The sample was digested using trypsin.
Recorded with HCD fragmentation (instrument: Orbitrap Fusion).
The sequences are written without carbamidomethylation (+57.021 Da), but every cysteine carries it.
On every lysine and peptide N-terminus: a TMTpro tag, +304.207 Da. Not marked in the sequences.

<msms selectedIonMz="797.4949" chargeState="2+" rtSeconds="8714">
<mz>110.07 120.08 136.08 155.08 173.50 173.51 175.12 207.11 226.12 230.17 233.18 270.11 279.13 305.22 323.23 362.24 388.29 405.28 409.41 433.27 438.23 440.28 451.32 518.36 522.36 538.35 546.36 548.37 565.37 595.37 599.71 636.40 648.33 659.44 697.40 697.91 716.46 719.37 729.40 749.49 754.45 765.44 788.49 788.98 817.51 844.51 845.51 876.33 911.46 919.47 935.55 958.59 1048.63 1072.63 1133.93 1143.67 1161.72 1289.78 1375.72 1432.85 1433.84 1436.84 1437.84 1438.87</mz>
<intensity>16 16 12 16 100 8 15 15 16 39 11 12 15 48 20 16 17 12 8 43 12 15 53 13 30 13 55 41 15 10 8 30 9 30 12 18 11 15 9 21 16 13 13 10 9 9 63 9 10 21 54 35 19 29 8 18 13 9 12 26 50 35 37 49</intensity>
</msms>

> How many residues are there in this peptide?
10 residues long.

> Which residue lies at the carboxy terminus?
K = lysine.

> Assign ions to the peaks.
451.32	y(1)
522.36	y(2)
636.40	y(3)
749.49	y(4)
935.55	y(6)
1048.63	y(7)
1161.72	y(8)
362.24	b(1)
433.27	b(2)
546.36	b(3)
659.44	b(4)
716.46	b(5)
845.51	b(6)
958.59	b(7)
1072.63	b(8)
1143.67	b(9)
405.28	a(2)
518.36	a(3)
817.51	a(6)
788.49	precursor-H2O++
788.98	precursor-NH3++
305.22	whole tag

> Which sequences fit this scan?
#1 GALLGEINAK	secure, 99%

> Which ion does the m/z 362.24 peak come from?
It is b(1) at m/z 362.24: the first residue (G), charge 1+.

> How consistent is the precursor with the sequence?
From the calculated m/z, 797.4946, an error of +0.4 ppm follows.

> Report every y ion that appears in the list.
y1, y2, y3, y4, y6, y7 and y8.

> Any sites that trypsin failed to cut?
Missed sites: 0.